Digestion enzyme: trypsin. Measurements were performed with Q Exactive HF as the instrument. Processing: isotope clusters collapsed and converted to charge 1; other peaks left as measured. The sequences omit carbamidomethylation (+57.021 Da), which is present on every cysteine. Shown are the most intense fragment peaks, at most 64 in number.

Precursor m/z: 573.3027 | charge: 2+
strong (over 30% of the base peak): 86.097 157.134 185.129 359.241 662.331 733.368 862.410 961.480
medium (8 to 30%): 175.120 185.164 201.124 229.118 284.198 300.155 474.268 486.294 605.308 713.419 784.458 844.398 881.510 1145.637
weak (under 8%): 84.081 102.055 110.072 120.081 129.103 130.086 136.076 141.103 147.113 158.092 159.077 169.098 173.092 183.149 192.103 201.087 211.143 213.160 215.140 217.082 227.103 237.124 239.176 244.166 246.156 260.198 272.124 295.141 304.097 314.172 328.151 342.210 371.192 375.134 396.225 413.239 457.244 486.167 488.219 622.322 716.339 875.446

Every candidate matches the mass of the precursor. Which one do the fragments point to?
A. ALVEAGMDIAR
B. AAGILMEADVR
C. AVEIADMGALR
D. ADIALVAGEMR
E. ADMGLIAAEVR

Answer: A (ALVEAGMDIAR). How many b and y ions does each candidate match? 12 for A, 1 for B, 6 for C, 4 for D and 4 for E.

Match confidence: almost certain
Peak annotations:
175.120 → y1
246.156 → y2
359.241 → y3
474.268 → y4
605.308 → y5
662.331 → y6
733.368 → y7
862.410 → y8
961.480 → y9
185.129 → b2
284.198 → b3
413.239 → b4
158.092 → y1-NH3
457.244 → y4-NH3
716.339 → y7-NH3
844.398 → y8-H2O
157.134 → a2
173.092 → internal EA-CO
185.164 → internal LV-CO
201.087 → internal EA
201.124 → internal VE-CO
213.160 → internal LV
229.118 → internal VE
300.155 → internal VEA
304.097 → internal GMD
375.134 → internal AGMD
86.097 → Imm-L/I
102.055 → Imm-E